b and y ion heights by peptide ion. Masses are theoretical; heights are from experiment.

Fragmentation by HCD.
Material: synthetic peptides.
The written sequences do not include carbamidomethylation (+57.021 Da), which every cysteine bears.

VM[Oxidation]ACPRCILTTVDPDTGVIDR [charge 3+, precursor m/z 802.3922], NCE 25
175.119[7] [y1]
247.111[19] [b2]
280.164[1] [y5++]
290.146[4] [y2]
318.148[9] [b3]
403.230[6] [y3]
436.727[51] [y8++]
446.185[7] [b7++]
478.179[7] [b4]
494.241[17] [y9++]
502.298[2] [y4]
502.727[24] [b8++]
543.775[1] [y10++]
559.269[31] [b9++]
594.299[3] [y11++]
609.793[20] [b10++]
644.823[3] [y12++]
660.367[18] [y6]
709.851[2] [b12++]
731.333[1] [b6]
767.365[17] [b13++]
775.394[9] [y7]
872.447[100] [y8]
891.363[2] [b7]
964.499[5] [y17++]
987.474[64] [y9]
1004.447[9] [b8]
1044.514[2] [y18++]
1080.033[10] [y19++]
1086.543[15] [y10]
1117.531[13] [b9]
1153.551[1] [y20++]
1187.590[10] [y11]
1218.579[7] [b10]
1288.638[13] [y12]
1319.627[3] [b11]
1401.722[2] [y13]
1418.695[3] [b12]
1533.722[6] [b13]

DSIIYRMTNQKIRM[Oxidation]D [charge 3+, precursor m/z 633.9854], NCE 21
203.066[12] [b2]
316.150[22] [b3]
403.713[8] [y6++]
429.234[9] [b4]
437.181[7] [y3]
460.735[7] [y7++]
550.265[20] [y4]
576.779[6] [y9++]
654.829[7] [y10++]
732.387[13] [b12++]
736.361[69] [y11++]
792.903[100] [y12++]
849.445[22] [y13++]
1094.530[7] [b9]

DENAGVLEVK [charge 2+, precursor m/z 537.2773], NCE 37
147.113[47] [y1]
245.077[100] [b2]
246.181[87] [y2]
358.221[7] [y7++]
359.120[39] [b3]
375.224[34] [y3]
430.157[10] [b4]
487.178[2] [b5]
488.308[74] [y4]
587.376[18] [y5]
644.398[87] [y6]
715.435[44] [y7]
829.478[43] [y8]

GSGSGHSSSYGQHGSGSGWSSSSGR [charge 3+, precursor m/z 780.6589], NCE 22
483.195[55] [b6]
493.237[16] [y5]
570.227[34] [b7]
580.269[27] [y6]
615.250[86] [b13++]
624.771[100] [y13++]
643.761[68] [b14++]
687.277[75] [b15++]
715.788[26] [b16++]
717.311[41] [y15++]
759.304[61] [b17++]
766.348[27] [y7]
787.814[23] [b18++]
823.369[29] [y8]
842.359[26] [y17++]
880.854[20] [b19++]
885.875[69] [y18++]
929.391[81] [y19++]
967.423[28] [y10]
1054.455[17] [y11]
1092.434[23] [b12]
1111.476[66] [y12]

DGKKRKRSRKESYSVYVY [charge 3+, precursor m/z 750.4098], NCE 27
182.081[32] [y1]
281.150[27] [y2]
685.410[6] [b11++]
903.508[39] [b15++]
985.040[100] [b16++]
1034.574[39] [b17++]

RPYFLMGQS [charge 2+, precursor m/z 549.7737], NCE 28
106.050[7] [y1]
234.108[11] [y2]
254.161[8] [b2]
291.130[7] [y3]
339.192[6] [b5++]
404.712[7] [b6++]
417.224[7] [b3]
422.170[4] [y4]
433.223[15] [b7++]
535.254[2] [y5]
564.293[27] [b4]
677.377[95] [b5]
808.417[100] [b6]
865.439[44] [b7]
993.497[15] [b8]

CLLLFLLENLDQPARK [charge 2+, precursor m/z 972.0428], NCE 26
274.122[57] [b2]
387.206[100] [b3]
471.304[51] [y4]
500.290[51] [b4]
599.362[77] [y5]
647.359[50] [b5]
760.443[28] [b6]
827.473[18] [y7]
941.516[29] [y8]
1070.559[53] [y9]
1183.643[50] [y10]
1229.696[17] [b10]
1296.727[70] [y11]
1344.723[20] [b11]
1443.795[25] [y12]

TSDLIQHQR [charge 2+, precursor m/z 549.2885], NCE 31
175.119[35] [y1]
189.087[42] [b2]
303.178[33] [y2]
304.114[63] [b3]
341.193[10] [y5++]
397.735[23] [y6++]
417.198[24] [b4]
440.236[46] [y3]
455.249[28] [y7++]
498.765[26] [y8++]
530.282[3] [b5]
568.295[100] [y4]
681.379[74] [y5]
794.463[37] [y6]
909.490[35] [y7]
923.458[3] [b8]
996.522[7] [y8]

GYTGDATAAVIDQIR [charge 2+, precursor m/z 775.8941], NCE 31
175.119[17] [y1]
221.092[35] [b2]
288.203[7] [y2]
322.140[21] [b3]
379.161[3] [b4]
416.262[42] [y3]
493.785[1] [y9++]
494.188[7] [b5]
531.289[38] [y4]
565.225[11] [b6]
644.373[67] [y5]
665.852[1] [y13++]
666.273[5] [b7]
737.310[4] [b8]
743.441[66] [y6]
808.347[3] [b9]
814.478[100] [y7]
885.515[91] [y8]
907.416[2] [b10]
986.563[83] [y9]
1057.600[41] [y10]
1172.627[20] [y11]
1229.648[39] [y12]
1330.696[12] [y13]

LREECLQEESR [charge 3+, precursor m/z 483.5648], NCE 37
175.119[28] [y1]
262.151[77] [y2]
264.642[8] [b4++]
270.192[14] [b2]
344.658[10] [b5++]
391.194[42] [y3]
399.235[13] [b3]
520.236[89] [y4]
528.278[92] [b4]
648.295[56] [y5]
688.308[100] [b5]
761.379[8] [y6]
801.392[17] [b6]
929.451[5] [b7]

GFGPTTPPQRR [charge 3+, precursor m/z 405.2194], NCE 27
175.119[7] [y1]
205.097[9] [b2]
262.119[2] [b3]
327.196[6] [y5++]
377.720[3] [y6++]
428.243[10] [y7++]
476.770[22] [y8++]
505.281[100] [y9++]
520.270[1] [b10++]

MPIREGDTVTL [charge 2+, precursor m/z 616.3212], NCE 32
132.102[24] [y1]
233.150[100] [y2]
342.185[5] [b3]
450.716[20] [b8++]
498.286[6] [b4]
500.250[10] [b9++]
550.774[16] [b10++]
799.377[38] [b7]
900.424[83] [b8]
999.493[89] [b9]
1100.595[22] [y10]

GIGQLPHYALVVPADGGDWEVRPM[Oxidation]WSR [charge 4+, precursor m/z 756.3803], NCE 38
171.113[41] [b2]
175.119[61] [y1]
228.134[12] [b3]
262.151[11] [y2]
298.136[2] [y4++]
356.193[14] [b4]
448.230[13] [y3]
474.248[35] [y7++]
525.790[8] [b10++]
538.769[4] [y8++]
566.330[3] [b6]
575.324[3] [b11++]
592.270[29] [y15+++]
631.809[61] [y9++]
689.322[5] [y10++]
692.318[17] [y5]
703.389[15] [b7]
717.833[7] [y11++]
746.344[77] [y12++]
803.857[55] [y13++]
823.438[4] [b17++]
839.376[53] [y14++]
866.452[38] [b8]
887.902[100] [y15++]
937.489[68] [b9]
947.488[4] [y7]
1050.573[88] [b10]
1149.641[68] [b11]
1248.710[16] [b12]